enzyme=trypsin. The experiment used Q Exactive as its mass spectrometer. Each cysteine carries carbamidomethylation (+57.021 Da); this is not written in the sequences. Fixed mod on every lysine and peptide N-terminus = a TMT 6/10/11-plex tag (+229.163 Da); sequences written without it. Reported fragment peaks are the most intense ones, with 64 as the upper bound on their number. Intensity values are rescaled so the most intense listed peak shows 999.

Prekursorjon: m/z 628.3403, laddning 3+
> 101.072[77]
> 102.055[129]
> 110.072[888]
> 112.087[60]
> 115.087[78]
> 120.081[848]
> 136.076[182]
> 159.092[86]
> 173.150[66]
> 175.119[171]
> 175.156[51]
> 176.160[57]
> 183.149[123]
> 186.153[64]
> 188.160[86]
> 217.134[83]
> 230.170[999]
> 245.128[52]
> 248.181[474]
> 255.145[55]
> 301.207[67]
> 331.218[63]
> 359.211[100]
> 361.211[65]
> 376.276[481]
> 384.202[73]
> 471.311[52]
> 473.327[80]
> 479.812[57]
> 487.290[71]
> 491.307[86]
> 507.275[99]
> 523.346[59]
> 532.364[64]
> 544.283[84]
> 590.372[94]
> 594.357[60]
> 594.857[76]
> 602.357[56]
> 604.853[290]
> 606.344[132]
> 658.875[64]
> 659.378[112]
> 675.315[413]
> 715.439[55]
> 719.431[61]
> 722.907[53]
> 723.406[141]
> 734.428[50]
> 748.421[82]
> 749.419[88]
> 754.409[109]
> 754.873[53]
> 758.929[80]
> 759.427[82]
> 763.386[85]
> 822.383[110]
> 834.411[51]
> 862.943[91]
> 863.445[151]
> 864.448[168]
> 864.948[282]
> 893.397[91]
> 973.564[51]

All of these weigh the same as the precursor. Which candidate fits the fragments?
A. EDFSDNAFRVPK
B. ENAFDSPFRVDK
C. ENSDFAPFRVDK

Option C, ENSDFAPFRVDK.

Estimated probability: 0.99
Matched peaks:
- 102.055: imm E
- 112.087: imm R-NH3
- 120.081: imm F
- 230.170: whole tag
- 331.218: a1
- 359.211: b1
- 376.276: y1
- 487.290: y6-NH3++
- 491.307: y2
- 590.372: y3
- 604.853: y8++
- 675.315: b4
- 822.383: b5
- 973.564: y6-NH3